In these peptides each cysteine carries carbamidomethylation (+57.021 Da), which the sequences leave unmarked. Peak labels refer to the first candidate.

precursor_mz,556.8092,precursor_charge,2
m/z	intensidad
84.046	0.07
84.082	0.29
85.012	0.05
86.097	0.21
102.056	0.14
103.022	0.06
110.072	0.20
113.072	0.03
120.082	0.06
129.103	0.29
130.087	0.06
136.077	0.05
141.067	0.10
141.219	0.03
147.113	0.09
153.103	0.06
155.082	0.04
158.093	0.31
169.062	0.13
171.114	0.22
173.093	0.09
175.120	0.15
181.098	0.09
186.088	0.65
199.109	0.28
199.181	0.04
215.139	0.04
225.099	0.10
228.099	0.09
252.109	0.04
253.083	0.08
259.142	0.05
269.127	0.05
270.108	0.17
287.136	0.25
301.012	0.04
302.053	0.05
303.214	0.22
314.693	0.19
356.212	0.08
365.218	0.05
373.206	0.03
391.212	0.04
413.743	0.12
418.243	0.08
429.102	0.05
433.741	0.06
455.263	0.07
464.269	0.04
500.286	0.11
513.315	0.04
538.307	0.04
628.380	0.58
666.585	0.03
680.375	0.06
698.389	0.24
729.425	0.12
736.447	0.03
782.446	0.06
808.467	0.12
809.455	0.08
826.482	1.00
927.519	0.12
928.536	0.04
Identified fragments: 147.113: y1 | 303.214: y2 | 418.243: y3 | 628.380: y5 | 314.693: y5(2+) | 729.425: y6 | 365.218: y6(2+) | 826.482: y7 | 413.743: y7(2+) | 927.519: y8 | 464.269: y8(2+) | 186.088: b2 | 287.136: b3 | 129.103: y1-H2O | 130.087: y1-NH3 | 513.315: y4-H2O | 356.212: y6-H2O(2+) | 808.467: y7-H2O | 809.455: y7-NH3 | 455.263: y8-H2O(2+) | 169.062: b2-NH3 | 269.127: b3-H2O | 270.108: b3-NH3 | 158.093: a2 | 259.142: a3 | 155.082: int AT-H2O | 171.114: int TP-CO | 173.093: int AT | 181.098: int TP-H2O | 199.109: int TP | 680.375: int PTPIDR | 84.082: imm. K-NH3 | 86.097: imm. L/I
Proposed peptide: NATPTPIDRK [very strong]
Formula: C47H81N15O16
Monoisotopic mass: 1111.5986 Da
Share of listed intensity explained: 74%
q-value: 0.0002
Neutral mass: 1111.604 Da
Residues whose order the peaks leave open: N1-A2, P6-I7

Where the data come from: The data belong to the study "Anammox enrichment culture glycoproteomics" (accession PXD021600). Organisms in this study: Candidatus Kuenenia stuttgartensis and Candidatus Brocadia sapporoensis. The proteins were cleaved with trypsin. Spectra were recorded on Q Exactive using HCD fragmentation.